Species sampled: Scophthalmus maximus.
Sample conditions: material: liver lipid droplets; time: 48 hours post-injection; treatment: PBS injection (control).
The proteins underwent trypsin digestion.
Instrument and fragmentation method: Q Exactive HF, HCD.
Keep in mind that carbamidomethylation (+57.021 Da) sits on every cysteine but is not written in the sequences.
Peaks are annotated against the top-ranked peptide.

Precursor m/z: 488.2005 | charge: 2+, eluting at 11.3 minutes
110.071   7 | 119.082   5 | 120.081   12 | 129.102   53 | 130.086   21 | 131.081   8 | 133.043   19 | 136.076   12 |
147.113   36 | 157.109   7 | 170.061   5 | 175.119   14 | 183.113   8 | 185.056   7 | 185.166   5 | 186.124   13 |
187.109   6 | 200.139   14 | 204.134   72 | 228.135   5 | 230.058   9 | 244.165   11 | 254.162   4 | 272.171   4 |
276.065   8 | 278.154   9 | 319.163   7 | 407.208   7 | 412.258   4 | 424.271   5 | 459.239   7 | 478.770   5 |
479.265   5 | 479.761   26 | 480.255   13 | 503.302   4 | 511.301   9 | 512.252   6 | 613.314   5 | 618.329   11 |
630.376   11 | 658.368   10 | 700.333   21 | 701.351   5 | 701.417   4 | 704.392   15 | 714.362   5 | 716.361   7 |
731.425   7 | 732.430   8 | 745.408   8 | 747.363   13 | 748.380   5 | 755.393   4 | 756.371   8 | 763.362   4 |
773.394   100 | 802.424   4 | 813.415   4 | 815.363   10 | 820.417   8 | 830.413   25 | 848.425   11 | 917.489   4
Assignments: 120.081 is immonium F | 129.102 is y1-H2O | 130.086 is y1-NH3 | 133.043 is a1 | 147.113 is y1 | 276.065 is b2 | 278.154 is y2 | 407.208 is y3-H2O | 512.252 is y4 | 700.333 is y6 | 815.363 is y7
ID: CDSTSFMK
Reliability: firm
Share of listed intensity explained: 26%
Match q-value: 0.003
Observed mass: 974.386 Da
Order not fixed by the main ion series: S3-T4, S5-F6